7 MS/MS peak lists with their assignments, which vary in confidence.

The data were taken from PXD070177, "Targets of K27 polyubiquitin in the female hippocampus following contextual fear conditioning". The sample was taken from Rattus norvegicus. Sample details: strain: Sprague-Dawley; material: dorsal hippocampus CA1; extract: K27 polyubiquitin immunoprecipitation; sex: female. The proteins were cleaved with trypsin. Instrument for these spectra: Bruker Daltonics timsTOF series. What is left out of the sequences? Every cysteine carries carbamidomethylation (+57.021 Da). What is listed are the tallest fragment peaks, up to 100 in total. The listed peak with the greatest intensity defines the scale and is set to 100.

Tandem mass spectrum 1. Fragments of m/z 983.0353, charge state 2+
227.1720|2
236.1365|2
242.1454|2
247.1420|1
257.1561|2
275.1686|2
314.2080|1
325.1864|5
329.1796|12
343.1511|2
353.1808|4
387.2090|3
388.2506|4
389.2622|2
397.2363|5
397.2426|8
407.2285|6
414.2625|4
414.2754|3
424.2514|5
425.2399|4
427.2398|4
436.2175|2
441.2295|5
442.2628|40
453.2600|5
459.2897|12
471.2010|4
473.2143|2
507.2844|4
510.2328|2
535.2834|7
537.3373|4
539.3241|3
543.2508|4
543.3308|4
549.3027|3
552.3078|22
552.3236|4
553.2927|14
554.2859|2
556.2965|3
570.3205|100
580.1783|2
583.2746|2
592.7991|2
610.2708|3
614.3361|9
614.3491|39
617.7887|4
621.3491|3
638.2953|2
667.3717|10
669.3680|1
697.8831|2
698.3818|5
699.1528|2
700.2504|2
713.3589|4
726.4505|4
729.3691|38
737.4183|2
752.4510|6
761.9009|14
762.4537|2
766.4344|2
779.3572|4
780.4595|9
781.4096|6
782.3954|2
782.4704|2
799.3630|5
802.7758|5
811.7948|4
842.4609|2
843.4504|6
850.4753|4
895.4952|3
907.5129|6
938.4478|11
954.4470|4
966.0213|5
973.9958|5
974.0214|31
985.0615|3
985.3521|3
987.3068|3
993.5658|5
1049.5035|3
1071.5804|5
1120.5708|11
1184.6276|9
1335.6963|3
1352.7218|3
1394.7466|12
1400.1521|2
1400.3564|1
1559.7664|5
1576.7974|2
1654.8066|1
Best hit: not identified

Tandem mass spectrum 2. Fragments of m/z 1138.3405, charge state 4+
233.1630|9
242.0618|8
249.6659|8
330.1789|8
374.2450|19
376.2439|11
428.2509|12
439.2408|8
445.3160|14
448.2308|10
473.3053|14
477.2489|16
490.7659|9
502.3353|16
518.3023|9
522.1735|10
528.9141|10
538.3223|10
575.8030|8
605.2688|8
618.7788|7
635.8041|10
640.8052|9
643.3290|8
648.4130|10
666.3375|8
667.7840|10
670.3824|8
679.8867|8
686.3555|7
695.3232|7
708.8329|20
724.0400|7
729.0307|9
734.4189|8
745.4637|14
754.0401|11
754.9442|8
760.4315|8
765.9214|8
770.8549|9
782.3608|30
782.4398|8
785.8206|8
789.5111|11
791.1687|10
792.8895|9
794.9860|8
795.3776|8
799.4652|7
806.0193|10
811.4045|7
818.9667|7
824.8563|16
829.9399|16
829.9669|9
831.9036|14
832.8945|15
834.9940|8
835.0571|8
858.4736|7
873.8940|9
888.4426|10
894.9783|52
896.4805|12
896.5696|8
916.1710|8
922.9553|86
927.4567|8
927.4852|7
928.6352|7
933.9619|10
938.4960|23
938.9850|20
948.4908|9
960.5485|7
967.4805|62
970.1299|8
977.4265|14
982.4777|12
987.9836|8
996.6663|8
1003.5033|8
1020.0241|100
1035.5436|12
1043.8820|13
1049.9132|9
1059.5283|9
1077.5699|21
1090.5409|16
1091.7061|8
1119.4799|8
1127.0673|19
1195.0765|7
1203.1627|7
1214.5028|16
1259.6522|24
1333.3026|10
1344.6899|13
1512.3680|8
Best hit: IFLVGDYSSSAEFFVTVAVFAFLYSMGALATYIFLQN[Deamidated]KYR - very low, 20%; IFLVGDYSSSAEFFVTVAVFAFLYSMGALATYIFLQ[Deamidated]NKYR - very low, 20%; IFLVGDYSSSAEFFVTVAVFAFLYSMGALATYIFLQNKYR as its M+1 isotope - very low, 15%
Identified fragments (best match):
1259.6522	y21++
938.9850	y16++
374.2450	b3
829.9399	y14++
445.3160	a4
473.3053	b4
1344.6899	y23++
982.4777	b9
233.1630	a2
765.9214	y12++

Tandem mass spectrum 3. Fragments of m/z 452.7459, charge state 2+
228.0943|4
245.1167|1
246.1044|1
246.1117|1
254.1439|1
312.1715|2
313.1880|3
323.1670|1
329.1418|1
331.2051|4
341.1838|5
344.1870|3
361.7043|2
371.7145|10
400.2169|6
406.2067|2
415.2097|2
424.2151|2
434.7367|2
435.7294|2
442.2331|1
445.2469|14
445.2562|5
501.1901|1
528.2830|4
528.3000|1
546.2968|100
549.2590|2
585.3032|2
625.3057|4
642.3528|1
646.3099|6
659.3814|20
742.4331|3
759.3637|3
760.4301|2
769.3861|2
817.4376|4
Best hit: SGTLTNGVR - high, 99%
Identified fragments:
546.2968	y5
659.3814	y6
371.7145	y7-H2O++
400.2169	y8-H2O++
341.1838	b4-H2O
445.2562	y4
817.4376	y8
528.2830	y5-H2O
331.2051	y3
228.0943	b3-H2O
742.4331	y7-H2O
760.4301	y7
642.3528	y6-NH3
442.2331	b5-H2O
246.1117	b3

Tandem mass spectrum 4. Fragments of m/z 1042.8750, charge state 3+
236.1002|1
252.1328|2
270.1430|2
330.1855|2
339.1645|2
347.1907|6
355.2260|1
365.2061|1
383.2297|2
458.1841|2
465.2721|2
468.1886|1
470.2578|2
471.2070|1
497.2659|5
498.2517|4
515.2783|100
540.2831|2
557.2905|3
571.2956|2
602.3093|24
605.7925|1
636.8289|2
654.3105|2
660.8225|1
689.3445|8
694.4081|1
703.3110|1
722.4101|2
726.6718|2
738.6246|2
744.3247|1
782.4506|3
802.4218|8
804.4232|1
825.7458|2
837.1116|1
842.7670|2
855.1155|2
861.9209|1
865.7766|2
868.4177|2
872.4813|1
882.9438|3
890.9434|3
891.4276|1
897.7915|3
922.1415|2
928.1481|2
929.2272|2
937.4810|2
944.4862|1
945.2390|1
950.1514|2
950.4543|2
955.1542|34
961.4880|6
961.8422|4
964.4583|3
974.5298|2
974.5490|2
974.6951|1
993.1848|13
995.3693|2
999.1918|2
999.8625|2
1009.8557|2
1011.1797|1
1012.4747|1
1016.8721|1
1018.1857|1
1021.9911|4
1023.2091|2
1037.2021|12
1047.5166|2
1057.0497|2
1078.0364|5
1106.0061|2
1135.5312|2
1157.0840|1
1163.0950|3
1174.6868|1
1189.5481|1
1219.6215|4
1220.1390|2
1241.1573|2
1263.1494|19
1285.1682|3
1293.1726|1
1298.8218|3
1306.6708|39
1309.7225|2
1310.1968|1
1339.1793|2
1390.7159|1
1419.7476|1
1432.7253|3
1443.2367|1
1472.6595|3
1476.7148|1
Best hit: unassigned

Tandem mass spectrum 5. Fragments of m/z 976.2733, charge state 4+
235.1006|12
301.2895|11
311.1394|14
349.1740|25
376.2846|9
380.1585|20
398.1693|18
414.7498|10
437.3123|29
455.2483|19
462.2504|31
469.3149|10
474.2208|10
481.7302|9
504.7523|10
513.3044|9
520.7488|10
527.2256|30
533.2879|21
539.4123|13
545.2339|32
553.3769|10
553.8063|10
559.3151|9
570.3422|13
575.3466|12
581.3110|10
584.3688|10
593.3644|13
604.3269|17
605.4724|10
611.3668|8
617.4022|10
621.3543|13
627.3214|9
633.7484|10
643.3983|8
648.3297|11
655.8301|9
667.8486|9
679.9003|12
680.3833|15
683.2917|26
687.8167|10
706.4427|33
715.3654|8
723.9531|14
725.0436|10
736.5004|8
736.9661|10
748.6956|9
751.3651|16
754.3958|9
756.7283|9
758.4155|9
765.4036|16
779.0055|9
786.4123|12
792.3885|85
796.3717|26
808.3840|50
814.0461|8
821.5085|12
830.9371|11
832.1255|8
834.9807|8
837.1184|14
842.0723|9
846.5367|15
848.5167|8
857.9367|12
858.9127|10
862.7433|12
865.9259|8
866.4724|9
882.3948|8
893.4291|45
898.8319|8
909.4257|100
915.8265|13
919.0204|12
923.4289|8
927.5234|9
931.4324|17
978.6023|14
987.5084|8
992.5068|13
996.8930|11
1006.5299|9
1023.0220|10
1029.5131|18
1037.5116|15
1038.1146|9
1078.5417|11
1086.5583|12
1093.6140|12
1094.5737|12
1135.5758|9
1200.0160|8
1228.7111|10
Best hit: YFSFPGELLM[Oxidation]RMLQ[Deamidated]MLVLPLIISSLVTGMAALDSK - very low, 30%; YFSFPGELLMRM[Oxidation]LQ[Deamidated]MLVLPLIISSLVTGMAALDSK - very low, 30%; YFSFPGELLMRMLQ[Deamidated]M[Oxidation]LVLPLIISSLVTGMAALDSK - very low, 20%; YFSFPGELLMRMLQMLVLPLIISSLVTGM[Oxidation]AALDSK as its M+1 isotope - very low, 5%
Identified fragments (best match):
792.3885	y8
893.4291	y9
545.2339	b4
462.2504	y4
527.2256	b4-H2O
437.3123	LPLI internal
349.1740	y3
533.2879	y5
380.1585	b3-H2O
398.1693	b3
931.4324	b15++
604.3269	y6
1037.5116	b17++
311.1394	b2
992.5068	y10
923.4289	b8-H2O
865.9259	b14++

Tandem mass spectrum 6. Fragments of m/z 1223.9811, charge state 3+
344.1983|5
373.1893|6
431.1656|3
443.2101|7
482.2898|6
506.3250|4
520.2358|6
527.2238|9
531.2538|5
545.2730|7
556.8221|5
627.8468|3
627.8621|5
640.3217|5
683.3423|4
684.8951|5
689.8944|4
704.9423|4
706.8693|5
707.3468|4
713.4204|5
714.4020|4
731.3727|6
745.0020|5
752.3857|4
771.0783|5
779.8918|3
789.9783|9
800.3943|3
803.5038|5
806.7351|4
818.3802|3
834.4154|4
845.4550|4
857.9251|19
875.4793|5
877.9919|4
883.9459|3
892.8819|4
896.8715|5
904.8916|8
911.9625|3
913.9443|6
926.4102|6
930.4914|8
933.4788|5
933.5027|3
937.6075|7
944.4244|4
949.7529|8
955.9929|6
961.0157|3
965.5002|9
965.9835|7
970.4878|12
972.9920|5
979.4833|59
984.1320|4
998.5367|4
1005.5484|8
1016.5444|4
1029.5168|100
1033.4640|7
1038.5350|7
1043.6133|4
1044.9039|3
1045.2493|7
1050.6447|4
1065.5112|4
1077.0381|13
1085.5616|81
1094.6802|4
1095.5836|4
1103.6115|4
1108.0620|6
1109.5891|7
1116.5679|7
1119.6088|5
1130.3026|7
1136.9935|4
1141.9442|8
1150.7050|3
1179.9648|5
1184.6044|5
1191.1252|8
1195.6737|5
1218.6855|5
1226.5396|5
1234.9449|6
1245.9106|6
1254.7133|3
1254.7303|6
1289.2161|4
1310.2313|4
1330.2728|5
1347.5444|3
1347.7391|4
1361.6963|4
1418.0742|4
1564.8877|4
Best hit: YFSFPGELLMRMLQMLVLPLIISSLVTGMAALD - low, 60%
Identified fragments:
1085.5616	b18++
979.4833	b16++
1077.0381	b18-NH3++
970.4878	b16-H2O++
527.2238	b4-H2O
913.9443	b15-H2O++
520.2358	y5
373.1893	MLQ internal
344.1983	MLV internal

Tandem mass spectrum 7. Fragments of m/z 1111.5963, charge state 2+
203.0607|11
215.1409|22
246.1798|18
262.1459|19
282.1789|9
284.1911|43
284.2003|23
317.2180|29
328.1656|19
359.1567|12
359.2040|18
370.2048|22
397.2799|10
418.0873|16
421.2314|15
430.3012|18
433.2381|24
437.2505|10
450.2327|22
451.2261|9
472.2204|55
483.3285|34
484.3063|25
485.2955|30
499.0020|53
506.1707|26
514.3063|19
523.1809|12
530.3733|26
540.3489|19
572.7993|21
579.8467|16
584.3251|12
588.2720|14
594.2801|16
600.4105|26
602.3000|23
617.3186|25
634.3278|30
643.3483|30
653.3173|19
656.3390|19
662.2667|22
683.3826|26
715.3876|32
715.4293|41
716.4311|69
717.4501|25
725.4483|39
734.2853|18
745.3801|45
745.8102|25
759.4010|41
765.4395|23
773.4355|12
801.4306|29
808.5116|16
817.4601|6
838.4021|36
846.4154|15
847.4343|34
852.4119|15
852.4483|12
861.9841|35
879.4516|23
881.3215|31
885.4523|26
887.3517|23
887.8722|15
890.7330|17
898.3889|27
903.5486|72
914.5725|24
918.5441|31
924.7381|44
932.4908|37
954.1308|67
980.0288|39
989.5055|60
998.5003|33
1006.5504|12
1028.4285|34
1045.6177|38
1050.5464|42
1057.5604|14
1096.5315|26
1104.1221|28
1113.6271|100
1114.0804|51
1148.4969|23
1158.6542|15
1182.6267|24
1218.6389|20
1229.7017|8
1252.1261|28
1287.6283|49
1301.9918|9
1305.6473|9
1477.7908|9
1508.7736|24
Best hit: IIGINGDFFANM[Oxidation]VVDAVLAVK - fairly high, 85%
Identified fragments:
989.5055	y19-H2O++
715.4293	y7
847.4343	y16-H2O++
998.5003	y19++
317.2180	y3
600.4105	y6
683.3826	b7
284.2003	b3
430.3012	y4
246.1798	y2
397.2799	b4